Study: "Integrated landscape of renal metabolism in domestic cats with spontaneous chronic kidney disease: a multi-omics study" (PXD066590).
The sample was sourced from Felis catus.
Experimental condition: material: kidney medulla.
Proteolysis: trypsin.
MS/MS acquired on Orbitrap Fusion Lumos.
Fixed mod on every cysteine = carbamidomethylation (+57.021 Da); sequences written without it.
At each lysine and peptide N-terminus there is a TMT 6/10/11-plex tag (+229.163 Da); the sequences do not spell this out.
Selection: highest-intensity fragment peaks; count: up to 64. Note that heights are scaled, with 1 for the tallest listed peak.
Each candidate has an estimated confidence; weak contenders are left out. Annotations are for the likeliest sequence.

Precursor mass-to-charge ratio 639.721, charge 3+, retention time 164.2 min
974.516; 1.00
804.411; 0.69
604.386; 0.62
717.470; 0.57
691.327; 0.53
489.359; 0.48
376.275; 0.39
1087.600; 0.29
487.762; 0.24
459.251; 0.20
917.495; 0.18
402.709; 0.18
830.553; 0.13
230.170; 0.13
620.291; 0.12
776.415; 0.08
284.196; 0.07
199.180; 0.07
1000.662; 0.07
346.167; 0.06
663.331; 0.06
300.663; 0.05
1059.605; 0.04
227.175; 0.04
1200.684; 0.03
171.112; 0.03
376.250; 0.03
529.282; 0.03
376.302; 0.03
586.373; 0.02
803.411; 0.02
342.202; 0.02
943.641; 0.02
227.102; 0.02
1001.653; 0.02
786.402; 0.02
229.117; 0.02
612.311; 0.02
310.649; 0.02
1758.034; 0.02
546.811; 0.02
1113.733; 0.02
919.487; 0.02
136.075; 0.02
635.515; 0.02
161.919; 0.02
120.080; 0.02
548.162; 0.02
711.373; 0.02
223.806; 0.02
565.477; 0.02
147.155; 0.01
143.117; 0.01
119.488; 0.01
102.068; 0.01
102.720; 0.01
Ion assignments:
* 143.12 = int LG-28
* 171.11 = int LG
* 199.18 = int LL-28
* 227.18 = int LL
* 229.12 = int LD
* 230.17 = intact tag
* 284.20 = int LLG
* 342.20 = int LLD
* 376.28 = y1
* 489.36 = y2
* 586.37 = y3-18
* 604.39 = y3
* 620.29 = b3
* 663.33 = a4
* 691.33 = b4
* 717.47 = y4
* 776.42 = a5
* 786.40 = b5-18
* 804.41 = b5
* 830.55 = y5
* 917.50 = b6
* 943.64 = y6
* 974.52 = b7
* 1000.66 = y7
* 1059.61 = a8
* 1087.60 = b8
* 1113.73 = y8
* 1200.68 = b9
Proposed peptide: TECALLGLLLDLK
Confidence in the match: 0.99
PTMs: only the fixed ones
Formula: C81[13C]8H155N17[15N]2O24S
Matched intensity: 84%
Bonds covered: 10 of 12
Protein match: Calcium-transporting ATPase (ATP2B1, A0ABI7X7K9)
Position in protein: 545-557
Residues whose order the peaks leave open: T1-C3